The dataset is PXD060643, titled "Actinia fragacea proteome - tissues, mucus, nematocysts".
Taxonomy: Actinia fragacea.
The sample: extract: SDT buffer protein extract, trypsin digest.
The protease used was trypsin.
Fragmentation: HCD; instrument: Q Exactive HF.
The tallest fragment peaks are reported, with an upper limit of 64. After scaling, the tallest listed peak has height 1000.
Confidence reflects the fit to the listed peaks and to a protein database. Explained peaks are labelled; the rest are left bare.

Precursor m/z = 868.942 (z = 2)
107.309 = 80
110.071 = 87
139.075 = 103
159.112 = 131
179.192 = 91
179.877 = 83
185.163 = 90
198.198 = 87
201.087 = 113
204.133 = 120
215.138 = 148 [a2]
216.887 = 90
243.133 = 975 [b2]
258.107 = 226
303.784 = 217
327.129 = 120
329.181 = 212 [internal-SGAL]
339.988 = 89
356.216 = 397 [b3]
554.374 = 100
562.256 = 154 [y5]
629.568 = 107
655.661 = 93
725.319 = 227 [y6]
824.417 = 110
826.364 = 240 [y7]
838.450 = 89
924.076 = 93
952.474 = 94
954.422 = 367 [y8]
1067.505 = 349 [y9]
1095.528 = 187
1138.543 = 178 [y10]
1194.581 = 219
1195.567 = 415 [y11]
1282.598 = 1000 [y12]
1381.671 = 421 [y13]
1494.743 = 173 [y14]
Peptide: LEIVSGALQTYGSQDR (almost certain)
Calculated monoisotopic mass: 1735.8741 Da; Share of listed intensity explained: 65%; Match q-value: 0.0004; Source protein: Uncharacterized protein LOC116305227 (LOC116305227, A0A6P8IVF0); Protein positions: 225-240; Precursor neutral mass: 1735.869 Da